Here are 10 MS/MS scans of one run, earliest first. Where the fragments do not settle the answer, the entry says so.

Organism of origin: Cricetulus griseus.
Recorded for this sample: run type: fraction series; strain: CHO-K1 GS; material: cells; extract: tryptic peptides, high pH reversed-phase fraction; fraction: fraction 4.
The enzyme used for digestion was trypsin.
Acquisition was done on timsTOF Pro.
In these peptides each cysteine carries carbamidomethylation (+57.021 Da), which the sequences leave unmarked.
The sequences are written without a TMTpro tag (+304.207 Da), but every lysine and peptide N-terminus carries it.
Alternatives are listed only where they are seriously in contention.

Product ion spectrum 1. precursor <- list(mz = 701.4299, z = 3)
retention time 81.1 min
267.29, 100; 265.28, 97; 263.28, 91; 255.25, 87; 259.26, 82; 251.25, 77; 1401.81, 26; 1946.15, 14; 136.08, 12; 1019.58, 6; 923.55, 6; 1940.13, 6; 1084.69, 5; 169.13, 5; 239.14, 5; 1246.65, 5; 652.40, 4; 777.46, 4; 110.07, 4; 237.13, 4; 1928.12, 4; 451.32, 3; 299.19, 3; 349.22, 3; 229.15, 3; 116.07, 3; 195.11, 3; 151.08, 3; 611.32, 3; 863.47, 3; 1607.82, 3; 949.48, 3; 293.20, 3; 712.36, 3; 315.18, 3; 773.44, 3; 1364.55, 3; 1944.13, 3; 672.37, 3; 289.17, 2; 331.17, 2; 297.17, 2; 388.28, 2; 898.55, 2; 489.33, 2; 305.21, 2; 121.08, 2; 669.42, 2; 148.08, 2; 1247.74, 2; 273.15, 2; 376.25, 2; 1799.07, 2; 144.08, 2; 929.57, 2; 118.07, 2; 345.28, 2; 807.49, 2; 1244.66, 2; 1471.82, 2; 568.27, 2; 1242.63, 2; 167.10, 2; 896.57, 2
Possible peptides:
* ALYKPNQEVK | 90%
Formula: C78[13C]21H163N17[15N]6O25; Precursor error: -1.8 ppm; Share of listed intensity explained: 4%; Bond coverage: 6 of 9; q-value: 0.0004; Measured neutral mass: 2101.268 Da; Order not fixed by the main ion series: P5-N6, Q7-V9
Ion assignments:
* 451.32 = y1
* 807.49 = y4
* 376.25 = b1
* 489.33 = b2
* 652.40 = b3
* 1084.69 = b4
* 136.08 = imm(Y)
* 305.21 = tag ion

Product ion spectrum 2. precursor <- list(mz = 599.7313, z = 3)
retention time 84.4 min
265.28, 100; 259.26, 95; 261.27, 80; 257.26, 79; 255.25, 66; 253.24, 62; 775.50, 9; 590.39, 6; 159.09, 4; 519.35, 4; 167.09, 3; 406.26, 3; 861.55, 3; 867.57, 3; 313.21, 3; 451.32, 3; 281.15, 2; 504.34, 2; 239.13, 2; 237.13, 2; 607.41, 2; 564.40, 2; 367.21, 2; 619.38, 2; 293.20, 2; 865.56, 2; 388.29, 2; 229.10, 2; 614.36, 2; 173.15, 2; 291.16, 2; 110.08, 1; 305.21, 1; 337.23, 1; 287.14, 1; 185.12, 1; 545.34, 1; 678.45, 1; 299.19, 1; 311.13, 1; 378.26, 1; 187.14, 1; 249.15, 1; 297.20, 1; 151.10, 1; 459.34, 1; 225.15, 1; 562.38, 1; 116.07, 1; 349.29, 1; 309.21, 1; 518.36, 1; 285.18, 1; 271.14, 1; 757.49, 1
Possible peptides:
* TLAKPNIK | 90%
Formula: C64[13C]21H148N14[15N]6O20; Precursor error: +0.9 ppm; Share of listed intensity explained: 6%; Bond coverage: 7 of 7; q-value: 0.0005; Organism: Cricetulus griseus; Measured neutral mass: 1796.172 Da; Order not fixed by the main ion series: none
Ion assignments:
* 451.32 = y1
* 564.40 = y2
* 678.45 = y3
* 775.50 = y4
* 406.26 = b1
* 519.35 = b2
* 590.39 = b3
* 757.49 = y4-H2O
* 378.26 = a1
* 562.38 = a3
* 305.21 = tag ion

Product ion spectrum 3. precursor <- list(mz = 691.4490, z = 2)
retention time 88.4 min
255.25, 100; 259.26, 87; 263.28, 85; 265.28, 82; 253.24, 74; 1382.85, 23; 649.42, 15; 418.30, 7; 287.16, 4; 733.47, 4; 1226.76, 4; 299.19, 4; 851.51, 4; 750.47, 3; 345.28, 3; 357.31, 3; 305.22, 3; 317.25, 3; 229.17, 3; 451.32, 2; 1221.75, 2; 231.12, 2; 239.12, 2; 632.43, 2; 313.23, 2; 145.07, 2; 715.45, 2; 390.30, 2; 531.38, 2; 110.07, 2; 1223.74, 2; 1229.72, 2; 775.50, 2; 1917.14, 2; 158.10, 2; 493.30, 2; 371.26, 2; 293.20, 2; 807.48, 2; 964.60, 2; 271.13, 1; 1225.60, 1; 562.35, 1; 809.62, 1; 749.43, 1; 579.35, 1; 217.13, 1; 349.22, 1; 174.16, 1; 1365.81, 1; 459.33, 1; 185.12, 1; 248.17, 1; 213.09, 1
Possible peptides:
* IITTPTK | 90%
Formula: C51[13C]14H114N10[15N]4O17; Precursor error: -0.2 ppm; Share of listed intensity explained: 8%; Bond coverage: 5 of 6; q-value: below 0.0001; Measured neutral mass: 1380.883 Da; Order not fixed by the main ion series: P5-T6
Ion assignments:
* 451.32 = y1
* 649.42 = y3
* 750.47 = y4
* 851.51 = y5
* 964.60 = y6
* 418.30 = b1
* 531.38 = b2
* 632.43 = b3
* 733.47 = b4
* 390.30 = a1

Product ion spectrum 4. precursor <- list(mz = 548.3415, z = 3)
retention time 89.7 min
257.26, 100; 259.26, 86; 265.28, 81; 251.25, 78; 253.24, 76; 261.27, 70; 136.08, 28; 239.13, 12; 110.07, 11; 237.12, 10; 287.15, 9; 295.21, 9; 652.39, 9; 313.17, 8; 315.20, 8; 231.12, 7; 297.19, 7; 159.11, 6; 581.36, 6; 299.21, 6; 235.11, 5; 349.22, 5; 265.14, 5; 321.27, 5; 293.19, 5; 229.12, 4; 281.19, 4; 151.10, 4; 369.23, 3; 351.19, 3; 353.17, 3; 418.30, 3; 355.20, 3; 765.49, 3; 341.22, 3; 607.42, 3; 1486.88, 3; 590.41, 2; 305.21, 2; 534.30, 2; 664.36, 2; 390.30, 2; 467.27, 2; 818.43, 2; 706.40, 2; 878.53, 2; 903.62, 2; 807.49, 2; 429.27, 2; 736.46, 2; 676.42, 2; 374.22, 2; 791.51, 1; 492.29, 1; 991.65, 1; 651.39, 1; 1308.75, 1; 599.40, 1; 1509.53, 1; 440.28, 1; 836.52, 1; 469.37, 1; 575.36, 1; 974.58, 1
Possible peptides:
* LYAIAAEKR | 90%
Formula: C63[13C]14H129N15[15N]4O19; Precursor error: -2.2 ppm; Share of listed intensity explained: 9%; Bond coverage: 7 of 8; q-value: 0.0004; Organism: Cricetulus griseus; Measured neutral mass: 1642.003 Da; Order not fixed by the main ion series: K8-R9
Ion assignments:
* 607.42 = y2
* 736.46 = y3
* 807.49 = y4
* 878.53 = y5
* 418.30 = b1
* 581.36 = b2
* 652.39 = b3
* 765.49 = b4
* 836.52 = b5
* 974.58 = y6-NH3
* 390.30 = a1
* 136.08 = imm(Y)
* 305.21 = tag ion

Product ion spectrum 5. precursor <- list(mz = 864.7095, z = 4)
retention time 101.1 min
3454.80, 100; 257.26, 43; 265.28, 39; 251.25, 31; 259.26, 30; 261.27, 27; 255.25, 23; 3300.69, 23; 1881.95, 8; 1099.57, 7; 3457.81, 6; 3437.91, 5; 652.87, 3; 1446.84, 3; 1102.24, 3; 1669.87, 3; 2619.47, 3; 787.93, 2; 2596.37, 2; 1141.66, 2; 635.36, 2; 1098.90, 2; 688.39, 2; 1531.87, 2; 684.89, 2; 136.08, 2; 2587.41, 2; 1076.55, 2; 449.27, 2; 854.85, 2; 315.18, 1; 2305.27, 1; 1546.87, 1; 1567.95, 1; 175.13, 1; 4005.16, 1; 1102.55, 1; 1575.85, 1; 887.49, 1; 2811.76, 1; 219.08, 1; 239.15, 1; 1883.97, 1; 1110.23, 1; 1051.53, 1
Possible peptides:
* KCPFYAAQPDKGTLEGSNCPFR | 90%
Formula: C135[13C]21H242N34[15N]6O43S2; Precursor error: +4.1 ppm; Share of listed intensity explained: 7%; Bond coverage: 7 of 21; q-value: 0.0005; Measured neutral mass: 3454.809 Da; Order not fixed by the main ion series: K1-C2, P3-F4, A7-Q8, P9-D10, K11-E15, G16-R22
Ion assignments:
* 1669.87 = y12
* 1881.95 = y14
* 1076.55 = y17 2+
* 449.27 = b2 2+
* 1141.66 = b4
* 652.87 = b5 2+
* 688.39 = b6 2+
* 787.93 = b8 2+
* 2619.47 = b15
* 136.08 = imm(Y)

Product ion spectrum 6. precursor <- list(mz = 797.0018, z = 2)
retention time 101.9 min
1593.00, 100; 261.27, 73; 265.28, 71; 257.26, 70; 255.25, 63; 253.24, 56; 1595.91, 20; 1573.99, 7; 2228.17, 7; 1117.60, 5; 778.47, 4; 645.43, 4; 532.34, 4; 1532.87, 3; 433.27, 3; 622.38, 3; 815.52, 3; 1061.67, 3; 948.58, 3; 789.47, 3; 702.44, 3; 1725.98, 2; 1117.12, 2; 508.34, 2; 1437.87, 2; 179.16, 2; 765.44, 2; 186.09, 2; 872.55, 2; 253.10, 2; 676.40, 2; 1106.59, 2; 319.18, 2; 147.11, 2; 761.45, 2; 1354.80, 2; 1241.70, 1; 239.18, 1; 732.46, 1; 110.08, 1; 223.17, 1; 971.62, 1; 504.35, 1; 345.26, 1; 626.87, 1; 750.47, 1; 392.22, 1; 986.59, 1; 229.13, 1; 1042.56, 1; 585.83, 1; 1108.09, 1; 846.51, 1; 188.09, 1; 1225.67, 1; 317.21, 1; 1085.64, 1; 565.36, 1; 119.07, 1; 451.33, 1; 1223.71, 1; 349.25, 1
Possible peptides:
* QVLGLGVNGK | 90%
Formula: C59[13C]14H127N15[15N]4O19; Precursor error: -1.0 ppm; Share of listed intensity explained: 24%; Bond coverage: 8 of 9; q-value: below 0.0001; Measured neutral mass: 1591.989 Da; Order not fixed by the main ion series: G9-K10
Ion assignments:
* 508.34 = y2
* 622.38 = y3
* 778.47 = y5
* 948.58 = y7
* 1061.67 = y8
* 433.27 = b1
* 532.34 = b2
* 645.43 = b3
* 702.44 = b4
* 815.52 = b5
* 872.55 = b6
* 971.62 = b7
* 761.45 = y5-NH3
* 504.35 = a2
* 1593.00 = prec

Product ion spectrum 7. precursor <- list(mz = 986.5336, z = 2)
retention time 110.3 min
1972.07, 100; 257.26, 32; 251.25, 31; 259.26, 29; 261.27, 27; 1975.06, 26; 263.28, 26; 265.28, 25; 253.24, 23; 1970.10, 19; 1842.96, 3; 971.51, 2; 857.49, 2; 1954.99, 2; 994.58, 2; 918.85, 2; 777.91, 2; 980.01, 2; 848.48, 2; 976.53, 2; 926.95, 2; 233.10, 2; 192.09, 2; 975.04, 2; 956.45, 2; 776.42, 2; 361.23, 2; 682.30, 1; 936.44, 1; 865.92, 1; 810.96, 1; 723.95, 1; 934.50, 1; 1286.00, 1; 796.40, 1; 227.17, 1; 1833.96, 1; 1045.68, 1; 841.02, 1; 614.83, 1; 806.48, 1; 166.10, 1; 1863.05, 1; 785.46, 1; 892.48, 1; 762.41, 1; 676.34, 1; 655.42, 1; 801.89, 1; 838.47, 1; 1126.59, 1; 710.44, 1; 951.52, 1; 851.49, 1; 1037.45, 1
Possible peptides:
* CPTLAMPANGGFK | 90%
Formula: C75[13C]14H144N18[15N]4O23S2; Precursor error: -2.1 ppm; Share of listed intensity explained: 26%; Bond coverage: 3 of 12; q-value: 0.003; Organism: Cricetulus griseus; Measured neutral mass: 1971.053 Da; Order not fixed by the main ion series: C1-L4, A5-M6, P7-G10, G11-K13
Ion assignments:
* 655.42 = y3
* 994.58 = y7
* 776.42 = b4
* 1972.07 = prec

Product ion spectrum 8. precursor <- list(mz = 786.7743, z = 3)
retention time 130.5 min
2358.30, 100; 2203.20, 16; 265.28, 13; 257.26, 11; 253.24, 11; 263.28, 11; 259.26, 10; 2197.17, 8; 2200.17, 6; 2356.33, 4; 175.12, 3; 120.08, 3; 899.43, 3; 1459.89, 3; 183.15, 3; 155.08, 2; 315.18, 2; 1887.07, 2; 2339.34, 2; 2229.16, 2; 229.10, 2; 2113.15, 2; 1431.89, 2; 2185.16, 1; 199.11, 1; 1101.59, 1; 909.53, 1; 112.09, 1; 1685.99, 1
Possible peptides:
* FTSLRPLLGGIPESGGPEAR | 90%
Formula: C99[13C]7H173N27[15N]2O31; Precursor error: -0.7 ppm; Share of listed intensity explained: 52%; Bond coverage: 5 of 19; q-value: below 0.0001; Organism: Cricetulus griseus; Measured neutral mass: 2357.301 Da; Order not fixed by the main ion series: F1-I11, P12-E13, S14-G16, P17-E18
Ion assignments:
* 175.12 = y1
* 899.43 = y9
* 1459.89 = b11
* 1685.99 = b13
* 1887.07 = b16
* 2113.15 = b18
* 2358.30 = prec
* 112.09 = imm(R-NH3)
* 120.08 = imm(F)

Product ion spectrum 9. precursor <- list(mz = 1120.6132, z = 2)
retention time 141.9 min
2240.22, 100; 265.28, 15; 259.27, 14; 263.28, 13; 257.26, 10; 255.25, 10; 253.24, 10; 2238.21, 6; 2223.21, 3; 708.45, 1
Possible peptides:
* FQYNTNVVFDSLGK | 60%
* something unlisted | 40%
Measured neutral mass: 2239.212 Da
Ion assignments:
* 708.45 = y4
* 2240.22 = prec

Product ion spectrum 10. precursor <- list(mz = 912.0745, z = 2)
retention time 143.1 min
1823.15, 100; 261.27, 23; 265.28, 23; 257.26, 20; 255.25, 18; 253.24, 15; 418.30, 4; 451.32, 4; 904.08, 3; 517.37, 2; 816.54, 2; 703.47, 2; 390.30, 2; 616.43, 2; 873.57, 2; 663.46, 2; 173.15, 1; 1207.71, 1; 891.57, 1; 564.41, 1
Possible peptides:
* LVVSLGTADVLK | 90%
Formula: C71[13C]14H149N15[15N]4O23; Precursor error: -4.4 ppm; Share of listed intensity explained: 54%; Bond coverage: 9 of 11; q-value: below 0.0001; Measured neutral mass: 1822.134 Da; Order not fixed by the main ion series: T7-D9
Ion assignments:
* 451.32 = y1
* 564.41 = y2
* 663.46 = y3
* 1207.71 = y9
* 418.30 = b1
* 517.37 = b2
* 616.43 = b3
* 703.47 = b4
* 816.54 = b5
* 873.57 = b6
* 390.30 = a1
* 1823.15 = prec